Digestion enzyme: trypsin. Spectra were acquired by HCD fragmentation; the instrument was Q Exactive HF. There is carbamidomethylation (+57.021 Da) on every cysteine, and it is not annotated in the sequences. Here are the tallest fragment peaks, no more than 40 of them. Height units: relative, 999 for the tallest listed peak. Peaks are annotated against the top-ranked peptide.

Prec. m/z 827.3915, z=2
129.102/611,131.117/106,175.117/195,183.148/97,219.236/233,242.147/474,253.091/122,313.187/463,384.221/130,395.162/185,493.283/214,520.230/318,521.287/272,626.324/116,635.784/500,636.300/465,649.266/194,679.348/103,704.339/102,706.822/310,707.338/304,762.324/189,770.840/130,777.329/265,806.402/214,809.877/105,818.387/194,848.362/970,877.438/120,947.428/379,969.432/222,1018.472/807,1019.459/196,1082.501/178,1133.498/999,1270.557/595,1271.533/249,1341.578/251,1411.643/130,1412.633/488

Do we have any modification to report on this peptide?
Negative.

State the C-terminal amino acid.
R = arginine.

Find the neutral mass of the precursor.
1652.768 Da, calculated as (m/z − 1.00728) × 2.

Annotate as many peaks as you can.
y1 +R	175.117
y4 +GQC	520.230
y5 +E	649.266
y6 +Q	777.329
y7 +A	848.362
y8 +V	947.428
y9 +A	1018.472
y10 +D	1133.498
y11 +H	1270.557
y11^2+	635.784
y12 +A	1341.578
y13 +A	1412.633
y13^2+	706.822
y14^2+ +Q	770.840
b2 +IQ	242.147
b3 +A	313.187
b4 +A	384.221
b5 +H	521.287
b6 +D	636.300
b7 +A	707.338
b8 +V	806.402
b9 +A	877.438
y14-17^2+	762.324
a5	493.283
a7	679.348
precursor-18^2+	818.387
HD internal	253.091
AAHD internal	395.162

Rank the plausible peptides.
IQAAHDAVAQEGQCR - 99%